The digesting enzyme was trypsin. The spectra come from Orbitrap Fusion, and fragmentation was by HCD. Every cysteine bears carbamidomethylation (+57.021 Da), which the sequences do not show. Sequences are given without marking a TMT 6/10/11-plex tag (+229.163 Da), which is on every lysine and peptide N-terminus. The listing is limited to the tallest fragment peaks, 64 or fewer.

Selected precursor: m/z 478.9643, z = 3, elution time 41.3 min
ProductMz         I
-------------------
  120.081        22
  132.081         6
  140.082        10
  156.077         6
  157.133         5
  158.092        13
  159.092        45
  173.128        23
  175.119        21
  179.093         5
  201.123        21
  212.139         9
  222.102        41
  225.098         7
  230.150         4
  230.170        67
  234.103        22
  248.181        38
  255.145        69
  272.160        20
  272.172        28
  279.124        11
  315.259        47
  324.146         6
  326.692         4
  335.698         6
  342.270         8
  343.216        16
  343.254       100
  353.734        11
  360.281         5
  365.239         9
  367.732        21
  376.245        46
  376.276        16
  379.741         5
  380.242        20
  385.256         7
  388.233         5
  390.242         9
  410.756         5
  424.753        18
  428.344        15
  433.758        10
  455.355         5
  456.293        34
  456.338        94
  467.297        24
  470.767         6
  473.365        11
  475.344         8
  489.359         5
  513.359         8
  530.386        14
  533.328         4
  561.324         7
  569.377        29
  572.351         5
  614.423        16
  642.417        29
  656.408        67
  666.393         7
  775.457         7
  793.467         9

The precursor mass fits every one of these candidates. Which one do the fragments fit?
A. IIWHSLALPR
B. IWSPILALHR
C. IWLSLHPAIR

A - IIWHSLALPR.

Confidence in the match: high, 99%
Interpreted peaks: y1-NH3 158.09, W immonium 159.09, internal-SL-CO 173.13, y1 175.12, internal-SL 201.12, internal-HS 225.10, tag ion 230.17, y2-NH3 255.15, internal-SLA 272.16, y2 272.17, a1 315.26, internal-WH 324.15, b1 343.25, y3 385.26, y7-H2O++ 388.23, b4++ 390.24, b5-H2O++ 424.75, a2 428.34, b5++ 433.76, y4 456.29, b2 456.34, y5 569.38, a3 614.42, b3 642.42, y6 656.41, y7-H2O 775.46, y7 793.47